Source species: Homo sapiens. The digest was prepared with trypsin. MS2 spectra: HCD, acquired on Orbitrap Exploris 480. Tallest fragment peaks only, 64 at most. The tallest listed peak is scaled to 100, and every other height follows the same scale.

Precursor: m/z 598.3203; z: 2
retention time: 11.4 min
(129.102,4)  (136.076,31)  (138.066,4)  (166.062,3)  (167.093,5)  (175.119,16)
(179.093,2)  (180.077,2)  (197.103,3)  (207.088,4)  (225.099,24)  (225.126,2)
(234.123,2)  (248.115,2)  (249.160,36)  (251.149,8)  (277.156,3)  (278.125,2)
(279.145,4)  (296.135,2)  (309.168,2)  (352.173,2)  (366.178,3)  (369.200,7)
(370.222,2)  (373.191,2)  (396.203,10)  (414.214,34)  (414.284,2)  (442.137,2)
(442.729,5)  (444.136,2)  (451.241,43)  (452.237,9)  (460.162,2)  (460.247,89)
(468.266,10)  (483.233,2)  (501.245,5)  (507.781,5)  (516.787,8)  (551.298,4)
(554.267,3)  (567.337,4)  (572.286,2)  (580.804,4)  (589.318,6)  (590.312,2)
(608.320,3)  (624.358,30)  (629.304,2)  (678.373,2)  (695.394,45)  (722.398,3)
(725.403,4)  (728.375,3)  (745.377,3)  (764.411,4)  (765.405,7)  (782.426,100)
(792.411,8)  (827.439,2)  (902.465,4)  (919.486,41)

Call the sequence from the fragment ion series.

The precursor is at m/z 598.3203, its charge is 2+, and its neutral mass is 1194.626 Da.

y-ion series, C-terminus onward, starting at 19.018 (water plus a proton):
y1 175.119: +156.101 = R
y2 369.200: +194.081 = H(+57.02)
y3 468.266: +99.066 = V
y4 567.337: +99.071 = V
y5 624.358: +57.021 = G
y6 695.394: +71.036 = A
y7 782.426: +87.032 = S
y8 919.486: +137.060 = H
MH+ exceeds the last y ion by 276.15, corresponding to possibly L/I + Y (order not shown)

Reading the b ions from the N-terminus, with a proton (1.007) as the start:
b2 277.156: +276.149 = possibly L/I + Y (order not shown)
b3 414.214: +137.058 = H
b4 501.245: +87.031 = S
b5 572.286: +71.041 = A
b6 629.304: +57.018 = G
b7 728.375: +99.071 = V
b8 827.439: +99.064 = V
Step from the final b ion to the whole peptide (MH+ - H2O): 350.18 = a gap, not read here

The steps fix [276.149 Da]HSAGVVH(cam)R, where a mass stands for residues that they leave open.

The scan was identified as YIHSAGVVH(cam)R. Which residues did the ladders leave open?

YI weighs 276.147, for the gap of 276.149.
Its calculated mass is 1194.626 Da, and the precursor gives 1194.626.

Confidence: 90%
Matched peaks: 136.076 (immonium Y) | 175.119 (y(1)) | 197.103 (internal HS-CO) | 207.088 (internal HS-H2O) | 225.099 (internal HS) | 249.160 (a(2)) | 251.149 (internal IH) | 277.156 (b(2)) | 278.125 (internal HSA-H2O) | 296.135 (internal HSA) | 352.173 (y(2)-NH3) | 369.200 (y(2)) | 396.203 (b(3)-H2O) | 414.214 (b(3)) | 451.241 (y(3)-NH3) | 460.247 (y(8)(2+)) | 468.266 (y(3)) | 483.233 (b(4)-H2O) | 501.245 (b(4)) | 507.781 (y(9)-H2O(2+)) | 516.787 (y(9)(2+)) | 554.267 (b(5)-H2O) | 567.337 (y(4)) | 572.286 (b(5)) | 589.318 (precursor-H2O(2+)) | 624.358 (y(5)) | 629.304 (b(6)) | 678.373 (y(6)-NH3) | 695.394 (y(6)) | 728.375 (b(7)) | 764.411 (y(7)-H2O) | 765.405 (y(7)-NH3) | 782.426 (y(7)) | 827.439 (b(8)) | 902.465 (y(8)-NH3) | 919.486 (y(8))